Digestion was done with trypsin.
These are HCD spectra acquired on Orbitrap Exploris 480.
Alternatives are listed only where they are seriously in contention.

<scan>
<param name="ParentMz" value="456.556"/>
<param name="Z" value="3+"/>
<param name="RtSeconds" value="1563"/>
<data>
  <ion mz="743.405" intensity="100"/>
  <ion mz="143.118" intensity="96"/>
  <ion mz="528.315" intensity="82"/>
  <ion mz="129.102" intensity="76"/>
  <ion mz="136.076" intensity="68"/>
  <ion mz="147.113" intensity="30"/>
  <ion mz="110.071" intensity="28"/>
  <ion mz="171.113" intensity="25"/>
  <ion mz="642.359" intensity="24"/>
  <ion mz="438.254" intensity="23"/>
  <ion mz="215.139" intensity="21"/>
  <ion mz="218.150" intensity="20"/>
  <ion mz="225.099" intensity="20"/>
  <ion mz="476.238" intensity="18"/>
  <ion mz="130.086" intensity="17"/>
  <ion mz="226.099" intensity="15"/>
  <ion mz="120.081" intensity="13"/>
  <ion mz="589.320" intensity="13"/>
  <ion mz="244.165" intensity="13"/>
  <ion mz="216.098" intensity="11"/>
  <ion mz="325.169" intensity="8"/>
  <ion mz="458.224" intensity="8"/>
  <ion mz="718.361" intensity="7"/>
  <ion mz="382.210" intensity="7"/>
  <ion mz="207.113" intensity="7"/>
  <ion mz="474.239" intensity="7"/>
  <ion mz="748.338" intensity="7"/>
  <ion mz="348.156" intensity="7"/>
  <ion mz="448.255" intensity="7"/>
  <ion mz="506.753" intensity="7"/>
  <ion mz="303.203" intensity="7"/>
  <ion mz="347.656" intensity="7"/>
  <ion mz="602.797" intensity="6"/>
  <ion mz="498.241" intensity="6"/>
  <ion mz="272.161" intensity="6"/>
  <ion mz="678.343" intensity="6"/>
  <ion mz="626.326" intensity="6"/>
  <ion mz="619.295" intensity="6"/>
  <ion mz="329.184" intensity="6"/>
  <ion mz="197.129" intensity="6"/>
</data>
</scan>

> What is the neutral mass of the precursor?
1366.646 Da, obtained as 3 × (m/z − 1.00728).

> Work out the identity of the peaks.
y1 +K (147.113); y2 +A (218.150); y4 +EE (476.238); y5 +L (589.320); y6 +E (718.361); y10(2+) (602.797); y1-18 (129.102); y1-17 (130.086); y3-18 (329.184); y4-18 (458.224); Y immonium (136.076)

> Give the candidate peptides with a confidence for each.
YKPNM[Oxidation]ELEEAK - confident